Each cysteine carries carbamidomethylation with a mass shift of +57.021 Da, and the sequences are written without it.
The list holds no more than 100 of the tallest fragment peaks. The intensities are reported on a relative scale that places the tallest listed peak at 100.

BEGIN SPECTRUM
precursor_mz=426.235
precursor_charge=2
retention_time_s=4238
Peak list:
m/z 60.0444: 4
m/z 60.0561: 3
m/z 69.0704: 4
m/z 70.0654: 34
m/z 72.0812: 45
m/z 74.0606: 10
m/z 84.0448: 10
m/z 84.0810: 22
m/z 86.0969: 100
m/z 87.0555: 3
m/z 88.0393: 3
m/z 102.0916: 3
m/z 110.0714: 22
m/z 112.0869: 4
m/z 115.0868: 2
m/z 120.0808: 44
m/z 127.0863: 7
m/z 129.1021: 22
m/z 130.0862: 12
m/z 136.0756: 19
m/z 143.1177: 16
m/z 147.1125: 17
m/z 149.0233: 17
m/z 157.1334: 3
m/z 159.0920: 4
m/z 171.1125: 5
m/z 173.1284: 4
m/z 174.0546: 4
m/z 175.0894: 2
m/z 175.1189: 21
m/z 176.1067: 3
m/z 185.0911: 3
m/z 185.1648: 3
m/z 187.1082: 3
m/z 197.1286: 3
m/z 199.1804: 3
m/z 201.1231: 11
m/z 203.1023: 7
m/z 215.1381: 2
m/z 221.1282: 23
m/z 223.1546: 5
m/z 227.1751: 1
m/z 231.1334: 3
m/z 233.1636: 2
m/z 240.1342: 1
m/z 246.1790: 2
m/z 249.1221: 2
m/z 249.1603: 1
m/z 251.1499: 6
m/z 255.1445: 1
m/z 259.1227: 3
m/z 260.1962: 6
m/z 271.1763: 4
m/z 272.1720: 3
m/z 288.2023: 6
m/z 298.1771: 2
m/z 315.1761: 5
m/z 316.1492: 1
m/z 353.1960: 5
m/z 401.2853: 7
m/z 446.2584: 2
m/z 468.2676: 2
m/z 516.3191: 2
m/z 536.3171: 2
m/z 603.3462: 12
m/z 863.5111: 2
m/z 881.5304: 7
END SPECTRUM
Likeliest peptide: TFSDILR (high)
Modifications: none; Chemical formula: C38H62N10O12; Calculated monoisotopic mass: 850.4549 Da; Intensity explained: 39%; Backbone bonds with an ion: 5 of 6; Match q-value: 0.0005; Organism: Schistosoma mansoni; Neutral mass: 850.455 Da
Explained peaks: 60.0444 is S immonium, 74.0606 is a1, 86.0969 is L/I immonium, 88.0393 is D immonium, 112.0869 is R-17 immonium, 120.0808 is F immonium, 175.1189 is y1, 221.1282 is a2, 249.1221 is b2, 271.1763 is y2-17, 288.2023 is y2, 316.1492 is SDI internal, 401.2853 is y3, 516.3191 is y4, 603.3462 is y5

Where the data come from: Species sampled: Schistosoma mansoni. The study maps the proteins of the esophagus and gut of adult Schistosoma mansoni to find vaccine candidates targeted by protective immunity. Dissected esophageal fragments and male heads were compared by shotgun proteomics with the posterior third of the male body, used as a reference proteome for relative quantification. Sample conditions: material: male posterior third (back end); time: adult, 45 days after mouse infection; sex: male. Protein cleavage by trypsin.